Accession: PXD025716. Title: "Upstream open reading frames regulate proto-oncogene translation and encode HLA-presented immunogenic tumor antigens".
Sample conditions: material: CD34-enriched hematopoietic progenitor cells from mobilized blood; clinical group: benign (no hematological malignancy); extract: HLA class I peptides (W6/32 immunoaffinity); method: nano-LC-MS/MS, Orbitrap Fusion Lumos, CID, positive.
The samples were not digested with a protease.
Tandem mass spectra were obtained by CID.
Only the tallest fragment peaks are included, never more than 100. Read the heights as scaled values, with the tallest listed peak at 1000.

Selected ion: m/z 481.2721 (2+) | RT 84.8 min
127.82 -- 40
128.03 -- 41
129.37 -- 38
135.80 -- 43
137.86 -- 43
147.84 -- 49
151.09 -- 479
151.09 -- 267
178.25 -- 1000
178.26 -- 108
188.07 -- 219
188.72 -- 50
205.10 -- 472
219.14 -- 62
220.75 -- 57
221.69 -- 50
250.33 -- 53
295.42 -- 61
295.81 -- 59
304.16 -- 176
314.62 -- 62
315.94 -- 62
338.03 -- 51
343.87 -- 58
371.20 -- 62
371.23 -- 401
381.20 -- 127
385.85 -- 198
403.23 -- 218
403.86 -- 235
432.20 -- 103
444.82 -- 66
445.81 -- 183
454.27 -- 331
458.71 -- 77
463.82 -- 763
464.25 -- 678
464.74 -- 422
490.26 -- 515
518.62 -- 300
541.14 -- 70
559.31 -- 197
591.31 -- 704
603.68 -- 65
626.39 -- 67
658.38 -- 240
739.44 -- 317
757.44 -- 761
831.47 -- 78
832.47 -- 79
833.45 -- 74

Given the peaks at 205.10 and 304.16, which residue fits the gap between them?
The spacing of 99.06 matches valine (V), whose residue mass is 99.07.

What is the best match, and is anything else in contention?
ASLVTSVVW
Estimated probability: 0.99
Not ruled out: none in contention

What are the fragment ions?
205.10 y1, 304.16 y2, 371.23 b4, 403.23 y3, 454.27 b5-H2O, 490.26 y4, 559.31 b6, 591.31 y5, 658.38 b7, 739.44 b8-H2O, 757.44 b8

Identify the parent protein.
AP-5 complex subunit zeta-1 (AP5Z1, O43299), residues 640 to 648.

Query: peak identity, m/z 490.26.
The ion y4 gives the peak at m/z 490.26; it corresponds to the last 4 residues (SVVW), charge 1+.